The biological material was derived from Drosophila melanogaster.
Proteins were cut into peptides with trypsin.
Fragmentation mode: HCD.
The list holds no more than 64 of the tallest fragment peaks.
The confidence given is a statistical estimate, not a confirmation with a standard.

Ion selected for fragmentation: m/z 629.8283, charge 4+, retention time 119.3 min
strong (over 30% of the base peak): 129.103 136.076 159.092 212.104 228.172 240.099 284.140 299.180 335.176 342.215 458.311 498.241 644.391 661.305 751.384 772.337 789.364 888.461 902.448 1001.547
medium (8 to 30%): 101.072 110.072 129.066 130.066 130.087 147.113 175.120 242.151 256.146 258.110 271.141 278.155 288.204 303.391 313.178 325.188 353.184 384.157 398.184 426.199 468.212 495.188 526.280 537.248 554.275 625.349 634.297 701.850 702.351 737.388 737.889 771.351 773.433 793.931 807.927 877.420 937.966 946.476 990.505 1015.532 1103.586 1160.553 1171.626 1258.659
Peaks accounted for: {"y1 +K": 147.113, "y2 +M": 278.155, "y3 +G": 335.176, "y4 +Y": 498.241, "y5 +Y": 661.305, "y6 +Q": 789.364, "y7 +L": 902.448, "y8 +L": 1015.532, "y10 +GV": 1171.626, "y11 +S": 1258.659, "y17^2+": 946.476, "b2 +VK": 228.172, "b3 +N": 342.215, "b5 +PW": 625.349, "b5^2+": 313.178, "b13^2+": 701.850, "b14^2+ +V": 751.384, "b15^2+ +L": 807.927, "y1-18": 129.103, "y1-17": 130.087, "y6-17": 772.337, "y17-17^2+": 937.966, "b3-17": 325.188, "int NP": 212.104, "int LQ": 242.151, "int PW-28": 256.146, "int PW": 284.140, "int YYG": 384.157, "int NPW": 398.184, "int PNVD": 426.199, "int KNPW": 526.280, "int PNVDAH": 634.297, "Imm-Q": 101.072, "Imm-H": 110.072, "Imm-Y": 136.076, "Imm-W": 159.092, "b13^2+ 13C": 702.351}
Interpretation: VKNPWPNVDAHSGVLLQYYGMK [near certain, 99%]
PTMs: none
Elemental formula: C116H174N30O31S
Calculated mass: 2515.2682 Da
Error: +6.3 ppm
Matched intensity: 66%
Bonds covered: 14 of 21
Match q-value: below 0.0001